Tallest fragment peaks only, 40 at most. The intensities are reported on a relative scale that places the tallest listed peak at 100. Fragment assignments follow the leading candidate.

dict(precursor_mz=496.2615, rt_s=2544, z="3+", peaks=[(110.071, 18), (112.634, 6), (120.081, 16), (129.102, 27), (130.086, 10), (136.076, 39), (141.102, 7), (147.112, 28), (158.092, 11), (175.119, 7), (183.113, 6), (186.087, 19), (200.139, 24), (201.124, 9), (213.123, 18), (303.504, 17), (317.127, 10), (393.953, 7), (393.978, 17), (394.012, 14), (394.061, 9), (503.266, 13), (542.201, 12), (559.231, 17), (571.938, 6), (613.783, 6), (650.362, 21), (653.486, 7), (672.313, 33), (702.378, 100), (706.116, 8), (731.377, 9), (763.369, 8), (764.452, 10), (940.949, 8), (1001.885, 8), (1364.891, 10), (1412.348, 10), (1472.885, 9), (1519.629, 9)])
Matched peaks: 129.102 -> y(1)-H2O, 130.086 -> y(1)-NH3, 147.112 -> y(1), 158.092 -> a(2), 186.087 -> b(2), 200.139 -> y(2)-H2O, 201.124 -> y(2)-NH3, 317.127 -> b(3), 542.201 -> b(5)-NH3, 559.231 -> b(5), 672.313 -> b(6), 702.378 -> y(8)
Proposed peptide: [Carbamidomethyl]-GAMQNIIPASTGAAK, 35%

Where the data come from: The sample was taken from Schistosoma mansoni. Recorded for this sample: material: esophageal fragment; time: adult, 45 days after mouse infection. The proteins were cleaved with trypsin.